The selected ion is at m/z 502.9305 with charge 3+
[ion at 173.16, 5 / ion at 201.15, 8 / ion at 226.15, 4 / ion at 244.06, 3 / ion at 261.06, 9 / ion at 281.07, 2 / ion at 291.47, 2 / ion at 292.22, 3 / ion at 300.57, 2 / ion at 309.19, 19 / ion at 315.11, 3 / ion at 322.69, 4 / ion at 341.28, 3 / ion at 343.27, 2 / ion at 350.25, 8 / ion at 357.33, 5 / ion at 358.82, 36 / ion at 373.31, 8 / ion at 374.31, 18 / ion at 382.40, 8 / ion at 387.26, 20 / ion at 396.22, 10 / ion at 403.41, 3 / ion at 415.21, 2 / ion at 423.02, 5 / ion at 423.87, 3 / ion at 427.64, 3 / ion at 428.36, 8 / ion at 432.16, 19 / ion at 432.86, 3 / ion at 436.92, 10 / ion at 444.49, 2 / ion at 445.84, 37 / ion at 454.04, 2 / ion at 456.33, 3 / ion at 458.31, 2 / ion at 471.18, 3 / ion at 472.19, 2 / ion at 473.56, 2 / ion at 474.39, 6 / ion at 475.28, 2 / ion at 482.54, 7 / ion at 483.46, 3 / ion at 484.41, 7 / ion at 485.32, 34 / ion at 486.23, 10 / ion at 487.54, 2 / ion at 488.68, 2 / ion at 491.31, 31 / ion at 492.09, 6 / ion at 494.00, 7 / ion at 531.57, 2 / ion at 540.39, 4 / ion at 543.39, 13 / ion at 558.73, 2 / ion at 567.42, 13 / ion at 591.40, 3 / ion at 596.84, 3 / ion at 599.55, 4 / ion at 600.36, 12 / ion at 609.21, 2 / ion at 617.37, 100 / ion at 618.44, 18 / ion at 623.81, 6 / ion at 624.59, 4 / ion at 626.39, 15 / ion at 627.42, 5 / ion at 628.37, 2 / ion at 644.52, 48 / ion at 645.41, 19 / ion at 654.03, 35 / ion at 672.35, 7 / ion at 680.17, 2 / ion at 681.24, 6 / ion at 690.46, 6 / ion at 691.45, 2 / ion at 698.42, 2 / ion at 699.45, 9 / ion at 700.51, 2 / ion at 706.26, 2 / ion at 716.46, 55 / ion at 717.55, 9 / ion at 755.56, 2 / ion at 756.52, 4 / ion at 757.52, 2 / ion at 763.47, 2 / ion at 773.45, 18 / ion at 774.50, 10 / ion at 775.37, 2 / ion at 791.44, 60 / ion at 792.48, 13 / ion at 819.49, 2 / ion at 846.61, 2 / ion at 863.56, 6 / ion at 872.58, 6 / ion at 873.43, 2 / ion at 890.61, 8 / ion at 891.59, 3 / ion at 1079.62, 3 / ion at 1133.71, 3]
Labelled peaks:
374.31 → y3
617.37 → y5
309.19 → y5++
716.46 → y6
358.82 → y6++
863.56 → y7
432.16 → y7++
1079.62 → y9
540.39 → y9++
596.84 → y10++
654.03 → y11++
201.15 → b2
428.36 → b4
543.39 → b5
644.52 → b6
322.69 → b6++
791.44 → b7
396.22 → b7++
890.61 → b8
445.84 → b8++
1133.71 → b10
567.42 → b10++
485.32 → y4-H2O
600.36 → y5-NH3
699.45 → y6-NH3
626.39 → b6-H2O
773.45 → b7-H2O
387.26 → b7-H2O++
436.92 → b8-H2O++
173.16 → a2
486.23 → y4-H2O 13C
618.44 → y5 13C
627.42 → b6-H2O 13C
645.41 → b6 13C
700.51 → y6-NH3 13C
717.55 → y6 13C
774.50 → b7-H2O 13C
792.48 → b7 13C
891.59 → b8 13C
Peptide call: SLNLDTFVNELNK, probability 99%
Modified residues: none
Formula: C66H107N17O23
Error: -1.9 ppm
Cleavages seen: 8 of 12
Stretches of unproven order: S1-L2, N9-E10, L11-K13

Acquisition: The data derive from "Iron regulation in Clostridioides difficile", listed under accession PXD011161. This one is from Clostridioides difficile 050-P50-2011. Experimental condition: material: cells (cytoplasmic proteome); genotype: wild type; treatment: high iron; dose: 15 µM iron; time: exponential growth phase; medium: Clostridium difficile minimal medium (CDMM). Proteins were proteolysed with trypsin. Acquired on LTQ Orbitrap Elite with CID. MS2 resolution: low (0.5 m/z tolerance).